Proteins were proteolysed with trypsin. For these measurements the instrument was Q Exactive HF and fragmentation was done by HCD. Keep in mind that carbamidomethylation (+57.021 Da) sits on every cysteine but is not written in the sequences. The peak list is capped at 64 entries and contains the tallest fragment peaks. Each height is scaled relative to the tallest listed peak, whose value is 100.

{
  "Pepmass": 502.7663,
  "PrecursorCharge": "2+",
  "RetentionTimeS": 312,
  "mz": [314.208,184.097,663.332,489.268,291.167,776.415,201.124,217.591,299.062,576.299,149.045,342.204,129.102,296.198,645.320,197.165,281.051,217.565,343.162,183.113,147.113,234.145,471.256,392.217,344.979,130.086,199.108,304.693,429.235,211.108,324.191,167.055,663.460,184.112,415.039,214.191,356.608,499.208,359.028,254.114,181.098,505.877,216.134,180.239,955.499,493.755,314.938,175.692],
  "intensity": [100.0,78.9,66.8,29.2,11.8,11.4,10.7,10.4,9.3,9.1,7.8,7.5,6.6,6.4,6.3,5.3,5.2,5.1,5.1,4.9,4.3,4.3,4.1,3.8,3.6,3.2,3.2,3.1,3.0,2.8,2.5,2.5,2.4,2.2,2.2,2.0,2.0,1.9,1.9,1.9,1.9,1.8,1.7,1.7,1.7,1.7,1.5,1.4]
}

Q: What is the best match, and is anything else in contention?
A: K[Succinyl]ISSPTGSK
Est. probability: 99%

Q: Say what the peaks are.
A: 129.102 y1-H2O | 130.086 y1-NH3 | 147.113 y1 | 181.098 internal-PT-H2O | 199.108 internal-PT | 201.124 a1 | 216.134 y2-H2O | 234.145 y2 | 291.167 y3 | 314.208 a2 | 324.191 b2-H2O | 342.204 b2 | 343.162 internal-SPTG | 392.217 y4 | 429.235 b3 | 471.256 y5-H2O | 489.268 y5 | 576.299 y6 | 645.320 y7-H2O | 663.332 y7 | 776.415 y8

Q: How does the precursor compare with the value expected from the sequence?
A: Taking 502.7666 as the calculated m/z, the error equals -0.5 ppm.

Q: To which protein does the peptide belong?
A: Prohibitin-2 (Phb2, O35129), residues 89 to 97.

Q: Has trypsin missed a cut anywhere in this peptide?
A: Missed sites: 0.

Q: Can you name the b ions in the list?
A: b2 and b3.